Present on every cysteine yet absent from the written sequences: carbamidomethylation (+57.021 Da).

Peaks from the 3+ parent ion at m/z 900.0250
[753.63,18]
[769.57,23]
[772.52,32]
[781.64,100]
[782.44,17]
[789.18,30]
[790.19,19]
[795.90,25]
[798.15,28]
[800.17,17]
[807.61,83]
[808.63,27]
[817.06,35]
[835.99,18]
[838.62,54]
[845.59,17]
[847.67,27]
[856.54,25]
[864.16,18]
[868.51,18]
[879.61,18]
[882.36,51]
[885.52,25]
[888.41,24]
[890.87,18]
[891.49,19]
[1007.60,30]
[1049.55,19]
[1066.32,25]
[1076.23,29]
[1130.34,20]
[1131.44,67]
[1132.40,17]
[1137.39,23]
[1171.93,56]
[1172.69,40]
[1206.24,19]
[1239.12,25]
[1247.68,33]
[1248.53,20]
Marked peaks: 1066.32 y9 | 1137.39 y10 +A | 1007.60 y17++ | 1206.24 y21++ | 781.64 b14++ | 817.06 b15++ +A | 1247.68 b23++ | 772.52 b14-H2O++
Match: SSLPSNVCNDERMAAGNGNEDDCW (fairly confident)
Formula: C105H160N34O44S3
Share of listed intensity explained: 25%
Cleavages seen: 5 of 23
Species: Homo sapiens
Residues whose order the peaks leave open: S1-L3, P4-V7, C8-A14, G16-C23

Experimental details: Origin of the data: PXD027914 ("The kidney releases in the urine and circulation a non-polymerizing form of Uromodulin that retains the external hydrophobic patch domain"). The specimen is from Homo sapiens. The digest was prepared with chymotrypsin. Tandem mass spectra were obtained by CID. Expect fragment mass errors of up to 0.5 m/z.